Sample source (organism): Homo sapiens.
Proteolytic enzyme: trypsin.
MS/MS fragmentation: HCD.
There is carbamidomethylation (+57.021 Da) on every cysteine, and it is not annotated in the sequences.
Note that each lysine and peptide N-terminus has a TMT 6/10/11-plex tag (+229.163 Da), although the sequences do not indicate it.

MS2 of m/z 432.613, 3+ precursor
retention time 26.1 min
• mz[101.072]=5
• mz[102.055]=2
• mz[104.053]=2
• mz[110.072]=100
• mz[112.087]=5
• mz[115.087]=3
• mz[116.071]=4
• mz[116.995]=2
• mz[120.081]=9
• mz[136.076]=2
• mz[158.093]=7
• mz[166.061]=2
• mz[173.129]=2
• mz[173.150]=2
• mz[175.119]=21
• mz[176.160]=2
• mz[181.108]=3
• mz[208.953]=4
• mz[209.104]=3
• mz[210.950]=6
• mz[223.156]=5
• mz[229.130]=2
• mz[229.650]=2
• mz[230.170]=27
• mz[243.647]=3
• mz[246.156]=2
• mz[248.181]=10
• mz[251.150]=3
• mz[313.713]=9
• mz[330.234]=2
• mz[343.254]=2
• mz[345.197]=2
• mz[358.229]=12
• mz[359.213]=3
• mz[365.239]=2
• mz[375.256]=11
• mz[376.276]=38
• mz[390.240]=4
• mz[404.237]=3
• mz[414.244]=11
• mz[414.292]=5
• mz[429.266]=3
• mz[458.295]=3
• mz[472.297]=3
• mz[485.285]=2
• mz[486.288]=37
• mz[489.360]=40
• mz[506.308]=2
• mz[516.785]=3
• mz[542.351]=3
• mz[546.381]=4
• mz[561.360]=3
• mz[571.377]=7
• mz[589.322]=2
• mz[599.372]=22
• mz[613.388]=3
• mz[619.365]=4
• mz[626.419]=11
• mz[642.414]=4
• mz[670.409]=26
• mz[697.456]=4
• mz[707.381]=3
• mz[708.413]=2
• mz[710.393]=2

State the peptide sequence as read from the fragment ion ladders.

From precursor m/z 432.613 and charge 3+, the neutral mass comes to 1294.817 Da.

y ladder (C-terminus first), start = water + proton (19.018):
y1 376.276: +357.258 = K(+229.16)
y2 489.360: +113.084 = L/I
y3 626.419: +137.059 = H
y4 697.456: +71.037 = A
Intact peptide (MH+) less the final y ion: 598.37 = a gap, left open

The b series goes from the N-terminus, and its starting value is a proton (1.007):
b1 358.229: +357.222 = Q with the terminal +229.16
b2 486.288: +128.059 = Q
b3 599.372: +113.084 = L/I
b4 670.409: +71.037 = A
What remains between the final b ion and the whole peptide (MH+, less water)? 607.40 = a gap, left open

Peptide match QQLAHLK; calc. mass 1294.813 Da. Caveat: nothing in these steps tells L from I.

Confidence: 99%
Peaks accounted for:
101.07: immonium Q
110.07: immonium H
181.11: int. AH-CO
209.10: int. AH
223.16: int. HL-CO
230.17: cleaved tag
251.15: int. HL
313.71: y3(2+)
330.23: a1
358.23: b1
376.28: y1
404.24: b5(2+)
458.30: a2
486.29: b2
489.36: y2
571.38: a3
599.37: b3
626.42: y3
642.41: a4
670.41: b4
697.46: y4